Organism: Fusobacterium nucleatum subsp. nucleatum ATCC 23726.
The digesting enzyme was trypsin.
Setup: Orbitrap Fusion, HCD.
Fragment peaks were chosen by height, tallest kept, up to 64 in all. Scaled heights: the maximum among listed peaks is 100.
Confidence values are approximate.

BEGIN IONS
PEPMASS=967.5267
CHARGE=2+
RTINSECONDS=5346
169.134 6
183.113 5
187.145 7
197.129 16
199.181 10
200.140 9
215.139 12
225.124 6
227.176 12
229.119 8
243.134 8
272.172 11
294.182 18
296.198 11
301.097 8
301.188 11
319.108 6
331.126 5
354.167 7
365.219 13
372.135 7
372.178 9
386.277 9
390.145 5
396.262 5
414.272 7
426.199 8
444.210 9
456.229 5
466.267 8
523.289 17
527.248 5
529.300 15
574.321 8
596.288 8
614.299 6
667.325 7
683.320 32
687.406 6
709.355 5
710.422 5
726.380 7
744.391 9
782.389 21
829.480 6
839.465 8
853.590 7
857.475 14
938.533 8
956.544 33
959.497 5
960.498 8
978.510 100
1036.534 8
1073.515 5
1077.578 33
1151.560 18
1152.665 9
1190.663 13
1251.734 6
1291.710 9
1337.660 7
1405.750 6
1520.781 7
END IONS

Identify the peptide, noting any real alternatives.
KATIDNTIVPVVC[Carbamidomethyl]GTAFK (99%)

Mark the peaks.
169.134,int(VP-CO)
183.113,b2-NH3
187.145,int(TI-CO)
197.129,int(VP)
200.140,b2
215.139,int(TI)
229.119,int(ID)
294.182,y2
296.198,int(VPV)
301.097,int(C[Carbamidomethyl]GT-H2O)
301.188,b3
319.108,int(C[Carbamidomethyl]GT)
331.126,int(DNT)
365.219,y3
386.277,a4
390.145,int(C[Carbamidomethyl]GTA)
396.262,b4-H2O
414.272,b4
444.210,int(TIDN)
456.229,int(PVVC[Carbamidomethyl])
466.267,y4
523.289,y5
529.300,b5
614.299,int(PVVC[Carbamidomethyl]GT)
683.320,y6
726.380,b7-H2O
744.391,b7
782.389,y7
829.480,a8
839.465,b8-H2O
857.475,b8
938.533,b9-H2O
956.544,b9
960.498,y9-H2O
978.510,y9
1077.578,y10
1152.665,b11
1190.663,y11
1251.734,b12
1291.710,y12
1405.750,y13
1520.781,y14

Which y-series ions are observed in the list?
y2, y3, y4, y5, y6, y7, y9, y10, y11, y12, y13 and y14.

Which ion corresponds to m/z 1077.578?
The ion y10 accounts for m/z 1077.578: the last 10 residues (VPVVCGTAFK), charge 1+.

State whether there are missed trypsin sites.
Count: 1. Location: after K1.

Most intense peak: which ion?
The signal at m/z 978.510 is annotated y9: the last 9 residues (PVVCGTAFK), charge 1+.